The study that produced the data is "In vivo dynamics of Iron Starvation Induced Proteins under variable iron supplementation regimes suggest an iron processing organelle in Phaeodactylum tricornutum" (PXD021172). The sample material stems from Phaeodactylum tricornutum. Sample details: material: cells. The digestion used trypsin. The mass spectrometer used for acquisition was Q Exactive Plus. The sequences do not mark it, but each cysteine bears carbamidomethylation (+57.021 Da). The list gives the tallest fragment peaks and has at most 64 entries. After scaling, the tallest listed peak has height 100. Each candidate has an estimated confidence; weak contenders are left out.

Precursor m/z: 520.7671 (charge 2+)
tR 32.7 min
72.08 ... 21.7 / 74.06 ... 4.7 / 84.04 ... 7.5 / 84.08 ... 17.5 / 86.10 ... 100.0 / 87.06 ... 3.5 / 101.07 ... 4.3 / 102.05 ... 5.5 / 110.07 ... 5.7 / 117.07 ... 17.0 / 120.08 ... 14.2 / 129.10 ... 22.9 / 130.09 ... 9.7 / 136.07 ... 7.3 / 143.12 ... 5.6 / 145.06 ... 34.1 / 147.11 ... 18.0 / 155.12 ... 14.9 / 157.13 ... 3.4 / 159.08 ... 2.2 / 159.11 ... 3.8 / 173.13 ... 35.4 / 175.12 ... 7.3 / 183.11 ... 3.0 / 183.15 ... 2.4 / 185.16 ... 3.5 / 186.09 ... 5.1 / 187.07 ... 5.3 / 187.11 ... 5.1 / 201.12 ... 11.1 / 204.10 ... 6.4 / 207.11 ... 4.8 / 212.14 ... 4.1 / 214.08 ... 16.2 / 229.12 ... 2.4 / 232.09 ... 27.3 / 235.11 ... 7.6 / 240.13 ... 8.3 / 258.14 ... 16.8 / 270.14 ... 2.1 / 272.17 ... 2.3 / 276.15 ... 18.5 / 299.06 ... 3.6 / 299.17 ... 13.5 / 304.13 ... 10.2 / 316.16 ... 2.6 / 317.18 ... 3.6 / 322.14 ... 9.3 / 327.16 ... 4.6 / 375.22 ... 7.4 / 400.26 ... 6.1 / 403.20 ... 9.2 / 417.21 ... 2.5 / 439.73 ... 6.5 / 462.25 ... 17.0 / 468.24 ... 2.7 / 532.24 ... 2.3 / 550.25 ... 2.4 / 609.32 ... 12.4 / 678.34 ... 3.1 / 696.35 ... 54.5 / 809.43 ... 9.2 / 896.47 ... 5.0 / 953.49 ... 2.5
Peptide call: SGSISFSVEK
ID confidence: firm
Runners-up: none in contention
Modifications: none
Elemental formula: C45H73N11O17
Error: +1.0 ppm
Matched intensity: 81%
Bonds covered: 9 of 9
Protein: Ribosomal eL28/Mak16 domain-containing protein (PTTT1_LOCUS44588, A0A8J9SD54)
Taxon: Phaeodactylum tricornutum
Neutral mass: 1039.520 Da
Order taken from the database: none
Fragment ions: Imm-V at 72.08; Imm-E-H2O at 84.04; Imm-K-NH3 at 84.08; Imm-L/I at 86.10; Imm-E at 102.05; a2 at 117.07; Imm-F at 120.08; y1-H2O at 129.10; y1-NH3 at 130.09; b2 at 145.06; y1 at 147.11; internal SV-CO at 159.11; internal SI-CO at 173.13; internal SI-H2O at 183.11; internal SV at 187.11; internal SI at 201.12; a3 at 204.10; internal SF-CO at 207.11; b3-H2O at 214.08; internal VE at 229.12; b3 at 232.09; internal SF at 235.11; y2-H2O at 258.14; y2 at 276.15; internal SFS-H2O at 304.13; internal SFS at 322.14; b4-H2O at 327.16; y3 at 375.22; y8-H2O^2 at 439.73; y4 at 462.25; y9-H2O^2 at 468.24; y5 at 609.32; y6-H2O at 678.34; y6 at 696.35; y7 at 809.43; y8 at 896.47; y9 at 953.49